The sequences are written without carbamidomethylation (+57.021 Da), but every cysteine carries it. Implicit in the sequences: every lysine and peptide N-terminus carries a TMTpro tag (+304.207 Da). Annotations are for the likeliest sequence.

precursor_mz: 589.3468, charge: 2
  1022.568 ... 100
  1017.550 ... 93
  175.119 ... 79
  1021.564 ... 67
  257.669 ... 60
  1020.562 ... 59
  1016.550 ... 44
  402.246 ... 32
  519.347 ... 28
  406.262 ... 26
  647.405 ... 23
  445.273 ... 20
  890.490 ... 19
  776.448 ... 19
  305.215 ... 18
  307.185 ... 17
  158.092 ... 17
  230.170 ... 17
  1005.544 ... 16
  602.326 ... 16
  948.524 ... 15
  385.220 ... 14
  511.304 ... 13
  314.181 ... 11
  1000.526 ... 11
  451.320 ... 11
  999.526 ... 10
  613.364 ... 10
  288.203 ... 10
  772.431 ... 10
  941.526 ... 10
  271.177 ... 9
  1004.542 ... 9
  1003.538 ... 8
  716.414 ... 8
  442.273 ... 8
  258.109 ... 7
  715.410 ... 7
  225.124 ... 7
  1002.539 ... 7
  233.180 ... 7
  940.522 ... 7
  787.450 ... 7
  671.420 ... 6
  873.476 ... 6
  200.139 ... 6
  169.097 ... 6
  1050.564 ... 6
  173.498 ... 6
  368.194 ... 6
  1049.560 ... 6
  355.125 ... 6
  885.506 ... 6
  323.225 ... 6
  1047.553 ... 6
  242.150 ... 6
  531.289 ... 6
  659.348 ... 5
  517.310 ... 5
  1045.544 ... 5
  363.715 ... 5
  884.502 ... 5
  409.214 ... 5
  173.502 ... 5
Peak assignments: y1 +R 175.119, y2 +L 288.203, y3 +N 402.246, y4 +E 531.289, y5 +Q 659.348, y6 +L 772.431, b1 +T 406.262, b2 +L 519.347, b3 +Q 647.405, b4 +E 776.448, b5 +N 890.490, y1-NH3 158.092, y2-NH3 271.177, y3-NH3 385.220, cleaved tag 305.215
Suggested sequence: TLQENLR, confident
Theoretical neutral mass: 1176.6787 Da | Precursor mass error: +0.3 ppm | Intensity explained: 28% | Bonds covered: 6 of 6 | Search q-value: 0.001 | Measured neutral mass: 1176.679 Da | Order taken from the database: none

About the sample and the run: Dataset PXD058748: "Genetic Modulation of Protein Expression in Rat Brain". The sample analysed here came from Rattus norvegicus. Recorded for this sample: material: whole brain. Digestion protease: trypsin. Fragment spectra were generated by HCD and measured on Orbitrap Fusion.